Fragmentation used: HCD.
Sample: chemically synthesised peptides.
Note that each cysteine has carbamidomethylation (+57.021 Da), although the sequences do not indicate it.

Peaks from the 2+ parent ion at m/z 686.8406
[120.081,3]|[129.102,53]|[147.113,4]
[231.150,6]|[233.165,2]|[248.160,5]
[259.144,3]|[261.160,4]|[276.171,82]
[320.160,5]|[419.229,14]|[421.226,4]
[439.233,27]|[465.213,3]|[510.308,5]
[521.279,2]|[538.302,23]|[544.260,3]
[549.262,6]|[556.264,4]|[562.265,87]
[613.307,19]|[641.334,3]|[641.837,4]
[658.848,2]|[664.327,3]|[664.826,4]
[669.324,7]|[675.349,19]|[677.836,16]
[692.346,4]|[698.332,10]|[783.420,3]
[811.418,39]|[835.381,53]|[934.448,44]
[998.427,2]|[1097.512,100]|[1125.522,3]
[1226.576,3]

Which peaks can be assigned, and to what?
  120.081 Imm-F
  129.102 y1-18
  147.113 y1
  248.160 y2
  259.144 b2-17
  276.171 b2
  421.226 b3-18
  439.233 b3
  465.213 y4
  510.308 a4
  521.279 b4-17
  538.302 b4
  544.260 y5-18
  549.262 y9^2
  562.265 y5
  613.307 y10^2
  675.349 y6
  677.836 precursor-18^2
  698.332 b5
  783.420 a6
  811.418 b6
  835.381 y7
  934.448 y8
  1097.512 y9
  1125.522 b9
  1226.576 b10

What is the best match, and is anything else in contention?
FKYVCIPGCTK
Estimated probability: 0.99
Runners-up: none found

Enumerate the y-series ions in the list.
y1, y2, y4, y5, y6, y7, y8, y9 and y10.

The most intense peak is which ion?
The peak at m/z 1097.512 comes from y9, that is, the last 9 residues (YVCIPGCTK), charge 1+.

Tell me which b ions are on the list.
b2, b3, b4, b5, b6, b9 and b10.